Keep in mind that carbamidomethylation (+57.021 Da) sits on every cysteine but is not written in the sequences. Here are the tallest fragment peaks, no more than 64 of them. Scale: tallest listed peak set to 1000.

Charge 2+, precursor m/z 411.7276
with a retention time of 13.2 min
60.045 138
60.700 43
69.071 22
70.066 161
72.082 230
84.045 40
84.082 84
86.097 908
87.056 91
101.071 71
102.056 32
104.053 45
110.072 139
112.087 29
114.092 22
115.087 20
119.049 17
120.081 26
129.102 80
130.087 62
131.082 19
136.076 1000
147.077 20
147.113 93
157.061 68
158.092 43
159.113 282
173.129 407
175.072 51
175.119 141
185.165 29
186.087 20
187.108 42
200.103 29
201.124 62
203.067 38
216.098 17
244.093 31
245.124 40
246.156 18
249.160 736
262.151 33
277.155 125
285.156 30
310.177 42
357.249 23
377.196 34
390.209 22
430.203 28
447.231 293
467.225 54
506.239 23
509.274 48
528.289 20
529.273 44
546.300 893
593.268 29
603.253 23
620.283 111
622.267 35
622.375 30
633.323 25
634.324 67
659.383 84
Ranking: {"YIVGQSR": "secure"}
Mass error: +1.3 ppm; Matched intensity: 66%; Bond coverage: 6 of 6
Fragment annotation:
60.045	imm. S
72.082	imm. V
84.045	imm. Q-NH3
86.097	imm. L/I
101.071	imm. Q
112.087	imm. R-NH3
136.076	imm. Y
158.092	y1-NH3
175.119	y1
186.087	internal-GQ
216.098	internal-QS
245.124	y2-NH3
249.160	a2
262.151	y2
277.155	b2
285.156	internal-VGQ
390.209	y3
430.203	y4-NH3
447.231	y4
528.289	y5-H2O
529.273	y5-NH3
546.300	y5
659.383	y6

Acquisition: Protease for the digest: trypsin. Precursor fragmentation: HCD.